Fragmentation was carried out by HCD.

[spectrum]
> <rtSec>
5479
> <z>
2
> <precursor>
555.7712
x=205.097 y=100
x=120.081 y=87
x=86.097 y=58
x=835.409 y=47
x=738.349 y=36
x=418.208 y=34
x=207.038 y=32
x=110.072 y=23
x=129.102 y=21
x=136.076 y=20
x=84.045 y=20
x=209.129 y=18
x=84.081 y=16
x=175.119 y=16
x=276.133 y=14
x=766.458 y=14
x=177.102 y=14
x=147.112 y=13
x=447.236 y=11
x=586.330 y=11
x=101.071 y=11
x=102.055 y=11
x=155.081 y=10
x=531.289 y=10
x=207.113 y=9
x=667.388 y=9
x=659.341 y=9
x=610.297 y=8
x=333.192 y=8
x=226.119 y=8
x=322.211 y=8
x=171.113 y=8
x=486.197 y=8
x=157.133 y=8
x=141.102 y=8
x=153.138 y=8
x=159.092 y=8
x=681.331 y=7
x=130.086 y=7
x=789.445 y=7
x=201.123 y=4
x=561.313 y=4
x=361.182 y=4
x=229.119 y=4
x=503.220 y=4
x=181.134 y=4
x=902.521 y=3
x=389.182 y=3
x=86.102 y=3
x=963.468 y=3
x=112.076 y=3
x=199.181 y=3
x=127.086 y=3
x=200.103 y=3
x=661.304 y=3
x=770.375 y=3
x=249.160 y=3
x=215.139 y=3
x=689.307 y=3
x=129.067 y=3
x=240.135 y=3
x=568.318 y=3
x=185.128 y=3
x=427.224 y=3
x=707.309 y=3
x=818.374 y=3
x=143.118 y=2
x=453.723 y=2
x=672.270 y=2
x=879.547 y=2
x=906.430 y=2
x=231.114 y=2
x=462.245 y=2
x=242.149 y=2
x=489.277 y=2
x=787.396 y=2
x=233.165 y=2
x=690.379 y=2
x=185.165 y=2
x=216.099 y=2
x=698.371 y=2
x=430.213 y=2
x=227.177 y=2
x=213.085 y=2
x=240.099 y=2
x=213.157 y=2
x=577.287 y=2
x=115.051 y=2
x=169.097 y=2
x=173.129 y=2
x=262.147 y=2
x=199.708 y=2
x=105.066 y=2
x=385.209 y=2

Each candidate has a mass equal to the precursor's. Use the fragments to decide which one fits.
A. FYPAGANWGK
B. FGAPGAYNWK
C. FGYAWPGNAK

Best fit: B

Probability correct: 0.99
Assignments: 205.097 [b2] | 120.081 [imm(F)] | 835.409 [y7] | 738.349 [y6] | 418.208 [y7²⁺] | 129.102 [y1-H2O] | 136.076 [imm(Y)] | 84.081 [imm(K-NH3)] | 276.133 [b3] | 177.102 [a2] | 147.112 [y1] | 447.236 [y3] | 101.071 [int GA-CO] | 155.081 [int PG] | 610.297 [y4] | 333.192 [y2] | 226.119 [int GAP] | 141.102 [int AP-CO] | 159.092 [imm(W)] | 681.331 [y5] | 130.086 [y1-NH3] | 503.220 [int PGAYN] | 389.182 [int PGAY] | 963.468 [y9] | 127.086 [int PG-CO] | 689.307 [int PGAYNW] | 129.067 [int GA] | 818.374 [y7-NH3] | 453.723 [y8²⁺] | 430.213 [b5] | 169.097 [int AP]